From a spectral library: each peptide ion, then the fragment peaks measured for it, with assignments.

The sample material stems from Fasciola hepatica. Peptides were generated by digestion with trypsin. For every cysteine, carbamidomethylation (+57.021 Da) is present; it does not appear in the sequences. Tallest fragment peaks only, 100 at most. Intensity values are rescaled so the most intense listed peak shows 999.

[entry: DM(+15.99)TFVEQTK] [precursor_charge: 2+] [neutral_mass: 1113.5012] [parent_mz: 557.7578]
No.;mass/charge;RelativeIntensity;annotation
1;182.044;198;
2;199.066;99;
3;242.173;81;
4;246.042;144;
5;248.167;124;
6;263.070;722;b2
7;274.182;81;
8;300.113;148;
9;346.107;124;b3-H2O
10;347.114;124;
11;358.207;124;y3-H2O
12;359.194;124;y3-NH3
13;364.125;223;
14;376.222;173;y3
15;458.226;137;internal VEQT
16;474.223;94;
17;487.241;130;
18;493.185;124;b4-H2O
19;494.170;99;
20;505.252;495;y4
21;505.279;198;
22;511.186;149;b4
23;525.756;198;prec-CH4SO++
24;526.273;124;
25;548.788;113;
26;592.234;125;b5-H2O
27;604.326;653;y5
28;604.344;524;
29;648.336;112;
30;651.293;156;
31;675.291;124;
32;751.382;420;
33;751.407;599;y6
34;751.425;148;
35;779.339;99;
36;834.420;149;y7-H2O
37;850.328;81;b7-NH3
38;852.414;272;
39;852.447;999;y7
40;852.486;198;
41;853.472;124;
42;886.522;131;
43;910.434;49;
44;925.491;74;
45;929.456;49;
46;950.443;49;
47;951.349;50;
48;995.463;56;
49;1009.469;99;
50;1032.482;205;
51;1078.484;272;
52;1096.475;777;
53;1096.513;445;
54;1114.503;801;prec
55;1115.222;124;
Match confidence: confident, 99%

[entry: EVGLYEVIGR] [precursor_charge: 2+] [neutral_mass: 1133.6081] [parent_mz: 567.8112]
No.;mass/charge;RelativeIntensity;annotation
1;178.054;52;
2;189.090;66;
3;201.119;144;a2
4;211.106;92;b2-H2O
5;217.077;52;
6;229.119;69;b2
7;232.138;157;y2
8;278.033;52;
9;286.145;144;b3
10;293.107;66;
11;334.175;52;internal GLY
12;345.232;264;
13;353.205;118;
14;353.230;105;
15;371.228;53;
16;381.204;160;
17;381.223;157;
18;398.059;65;
19;416.069;52;
20;434.241;118;
21;444.276;73;
22;444.295;261;y4
23;451.225;65;
24;453.756;52;y8++
25;485.237;59;
26;503.289;60;y9++
27;516.273;65;
28;544.258;144;
29;544.285;66;b5-H2O
30;547.317;78;
31;550.059;83;
32;550.178;69;
33;555.318;69;y5-H2O
34;558.782;78;
35;573.321;437;
36;573.342;573;y5
37;618.364;52;
38;673.312;105;b6-H2O
39;700.411;69;
40;732.404;121;
41;736.388;999;y6
42;736.414;277;
43;772.384;121;b7-H2O
44;816.415;43;
45;823.433;39;
46;849.491;59;y7
47;871.455;39;
48;901.415;39;
49;906.457;131;
50;906.502;782;y8
51;906.542;131;
52;907.518;167;
53;917.423;26;
54;918.490;209;
55;919.477;79;
56;927.492;26;
57;1029.509;26;
58;1134.620;356;prec
Match confidence: confident, 99%